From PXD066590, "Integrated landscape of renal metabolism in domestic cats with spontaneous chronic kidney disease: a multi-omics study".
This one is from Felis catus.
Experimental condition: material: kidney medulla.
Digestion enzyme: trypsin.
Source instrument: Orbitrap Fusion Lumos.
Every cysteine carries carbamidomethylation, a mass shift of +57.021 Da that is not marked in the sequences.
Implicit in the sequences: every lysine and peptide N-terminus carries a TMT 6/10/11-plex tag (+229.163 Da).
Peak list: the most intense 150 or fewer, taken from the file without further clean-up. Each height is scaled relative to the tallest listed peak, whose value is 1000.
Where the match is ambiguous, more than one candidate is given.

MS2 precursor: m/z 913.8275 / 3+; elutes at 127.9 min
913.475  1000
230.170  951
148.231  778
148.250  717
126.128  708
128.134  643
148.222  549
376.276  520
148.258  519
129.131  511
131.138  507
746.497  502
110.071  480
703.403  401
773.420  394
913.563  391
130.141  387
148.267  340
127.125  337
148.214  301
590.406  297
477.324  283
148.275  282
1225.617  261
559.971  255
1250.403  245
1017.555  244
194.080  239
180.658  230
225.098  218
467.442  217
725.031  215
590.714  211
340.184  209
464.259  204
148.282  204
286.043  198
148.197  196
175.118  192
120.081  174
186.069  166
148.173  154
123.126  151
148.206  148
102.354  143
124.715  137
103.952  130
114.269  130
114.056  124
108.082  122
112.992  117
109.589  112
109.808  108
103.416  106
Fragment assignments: 376.276 [y1], 477.324 [y2], 590.406 [y3], 746.497 [y5], 703.403 [b4], 1017.555 [b7], 230.170 [intact tag], 126.128 [reporter], 127.125 [reporter], 128.134 [reporter], 129.131 [reporter], 130.141 [reporter], 131.138 [reporter]
Best match: IMTQVSQM[+15.9949]TSPESLSQGVLTK (confidence 90%)
Formula: C111[13C]8H205N27[15N]2O39S2
Theoretical neutral mass: 2738.4600 Da
From protein: UPAR/Ly6 domain-containing protein (LOC102899673, A0ABI7VXQ9)
Protein positions: 78-98
Precursor neutral mass: 2738.461 Da
Order not shown by the fragments: I1-Q4, V5-Q7, M8-Q16, G17-V18